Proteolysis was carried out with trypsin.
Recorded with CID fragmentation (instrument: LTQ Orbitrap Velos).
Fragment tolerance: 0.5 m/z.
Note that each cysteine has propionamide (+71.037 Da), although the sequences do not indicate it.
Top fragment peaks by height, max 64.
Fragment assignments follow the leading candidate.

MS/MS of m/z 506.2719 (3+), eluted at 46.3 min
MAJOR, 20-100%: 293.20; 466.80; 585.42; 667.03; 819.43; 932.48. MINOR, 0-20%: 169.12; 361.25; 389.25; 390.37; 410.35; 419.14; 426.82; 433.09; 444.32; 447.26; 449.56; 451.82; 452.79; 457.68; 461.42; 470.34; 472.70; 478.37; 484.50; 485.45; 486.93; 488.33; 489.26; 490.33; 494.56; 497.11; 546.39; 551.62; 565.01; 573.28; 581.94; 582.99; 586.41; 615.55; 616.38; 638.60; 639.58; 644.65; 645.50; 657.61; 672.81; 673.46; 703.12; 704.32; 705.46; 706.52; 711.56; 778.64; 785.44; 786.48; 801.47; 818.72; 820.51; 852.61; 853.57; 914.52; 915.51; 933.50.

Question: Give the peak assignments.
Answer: 389.25 is y3, 488.33 is y4, 585.42 is y5, 293.20 is y5 2+, 819.43 is b8, 410.35 is b8 2+, 932.48 is b9, 466.80 is b9 2+, 470.34 is y4-H2O, 914.52 is b9-H2O, 390.37 is y3 isotope, 586.41 is y5 isotope, 820.51 is b8 isotope, 915.51 is b9-H2O isotope, 933.50 is b9 isotope

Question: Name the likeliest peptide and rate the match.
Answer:
* ATLEAM[+15.9949]EGLPVTIR - very strong

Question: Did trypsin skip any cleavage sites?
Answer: No site was missed.

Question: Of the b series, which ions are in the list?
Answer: b8 and b9.

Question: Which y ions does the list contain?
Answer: y3, y4 and y5.

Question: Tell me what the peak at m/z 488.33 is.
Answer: m/z 488.33: y4, the last 4 residues (VTIR), charge 1+.